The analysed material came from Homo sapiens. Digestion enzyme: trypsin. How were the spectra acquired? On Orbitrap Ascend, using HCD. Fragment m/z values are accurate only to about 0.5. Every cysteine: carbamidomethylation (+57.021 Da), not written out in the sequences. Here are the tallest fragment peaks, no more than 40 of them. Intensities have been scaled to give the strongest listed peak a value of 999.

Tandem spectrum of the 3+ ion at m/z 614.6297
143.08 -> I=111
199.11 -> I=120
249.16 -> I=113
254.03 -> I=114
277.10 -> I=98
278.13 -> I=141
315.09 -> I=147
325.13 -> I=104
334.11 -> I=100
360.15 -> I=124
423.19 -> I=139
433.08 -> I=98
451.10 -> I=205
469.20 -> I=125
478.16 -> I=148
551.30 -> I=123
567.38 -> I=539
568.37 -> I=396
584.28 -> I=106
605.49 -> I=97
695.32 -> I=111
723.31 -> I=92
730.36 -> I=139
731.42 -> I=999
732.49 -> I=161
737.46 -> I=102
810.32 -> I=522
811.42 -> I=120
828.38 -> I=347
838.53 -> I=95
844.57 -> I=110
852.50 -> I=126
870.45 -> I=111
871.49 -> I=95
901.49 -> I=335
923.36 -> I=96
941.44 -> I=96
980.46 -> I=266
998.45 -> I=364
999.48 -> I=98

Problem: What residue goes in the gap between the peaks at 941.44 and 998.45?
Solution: Peak-to-peak difference 57.01; matches glycine (G), residue mass 57.02.

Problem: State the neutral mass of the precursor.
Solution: Evaluating 3 × (m/z − 1.00728) gives 1840.867 Da.

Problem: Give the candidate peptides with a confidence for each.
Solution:
1. EDSHPFDLGLYNEAVK(+8)	0.99

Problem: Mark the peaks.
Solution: y3 (325.13) | b4-18 or y8^2 (451.10) | b4 (469.20) | y5-17 (551.30) | y5 (568.37) | y6 (731.42) | y6+i (732.49) | b7-18 (810.32) | b7-18+i (811.42) | b7 (828.38) | y7 or b15^2 (844.57) | y8 (901.49) | b8 (941.44) | b9-18 (980.46) | b9 (998.45) | b9+i (999.48)

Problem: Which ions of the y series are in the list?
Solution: y3, y5, y6 and y8.

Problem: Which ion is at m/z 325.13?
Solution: The identity of the m/z 325.13 peak is y3: the last 3 residues (AVK), charge 1+.

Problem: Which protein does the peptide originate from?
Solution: Replication protein A 14 kDa subunit (RPA3, P35244), residues 89 to 104.

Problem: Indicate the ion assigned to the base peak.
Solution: m/z 731.42 corresponds to y6, i.e. the last 6 residues (YNEAVK), charge 1+.